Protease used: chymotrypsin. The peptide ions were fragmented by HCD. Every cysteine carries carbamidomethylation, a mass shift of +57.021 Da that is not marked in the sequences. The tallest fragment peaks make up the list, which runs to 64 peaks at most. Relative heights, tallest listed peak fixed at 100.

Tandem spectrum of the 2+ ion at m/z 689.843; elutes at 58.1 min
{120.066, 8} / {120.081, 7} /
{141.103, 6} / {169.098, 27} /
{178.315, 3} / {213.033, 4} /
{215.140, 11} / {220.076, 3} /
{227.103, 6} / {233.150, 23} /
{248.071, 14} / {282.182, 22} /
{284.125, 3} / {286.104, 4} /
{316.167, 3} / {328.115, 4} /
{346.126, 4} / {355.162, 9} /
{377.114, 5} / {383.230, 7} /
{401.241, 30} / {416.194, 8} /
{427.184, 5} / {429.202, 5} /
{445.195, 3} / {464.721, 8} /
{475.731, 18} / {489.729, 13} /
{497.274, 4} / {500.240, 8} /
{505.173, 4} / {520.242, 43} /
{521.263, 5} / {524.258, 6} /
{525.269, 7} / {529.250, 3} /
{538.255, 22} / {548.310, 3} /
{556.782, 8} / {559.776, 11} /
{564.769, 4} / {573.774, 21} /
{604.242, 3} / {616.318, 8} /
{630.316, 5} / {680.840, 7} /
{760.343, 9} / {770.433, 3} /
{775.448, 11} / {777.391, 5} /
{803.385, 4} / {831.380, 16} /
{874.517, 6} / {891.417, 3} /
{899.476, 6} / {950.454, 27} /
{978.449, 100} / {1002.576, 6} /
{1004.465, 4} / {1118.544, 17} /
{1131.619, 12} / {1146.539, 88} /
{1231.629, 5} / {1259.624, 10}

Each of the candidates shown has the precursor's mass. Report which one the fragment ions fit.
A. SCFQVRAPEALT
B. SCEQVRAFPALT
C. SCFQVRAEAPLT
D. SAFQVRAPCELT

B, namely SCEQVRAFPALT. How many b and y ions match? 9 for A, 22 for B, 11 for C and 6 for D.

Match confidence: very strong
Interpreted peaks: y1 (120.066), y2 (233.150), y4 (401.241), y5 (548.310), y7 (775.448), y8 (874.517), y9 (1002.576), y10 (1131.619), b2 (248.071), b3 (377.114), b4 (505.173), b5 (604.242), b6 (760.343), b7 (831.380), b7++ (416.194), b8 (978.449), b8++ (489.729), b9++ (538.255), b10 (1146.539), b10++ (573.774), b11 (1259.624), b11++ (630.316), y2-H2O (215.140), y4-H2O (383.230), b9-H2O++ (529.250), b10-H2O++ (564.769), a2 (220.076), a7 (803.385), a8 (950.454), a10 (1118.544), a11 (1231.629), precursor-H2O++ (680.840), int PA-CO (141.103), int PA (169.098), int PAL (282.182), int AFP (316.167), immonium F (120.081)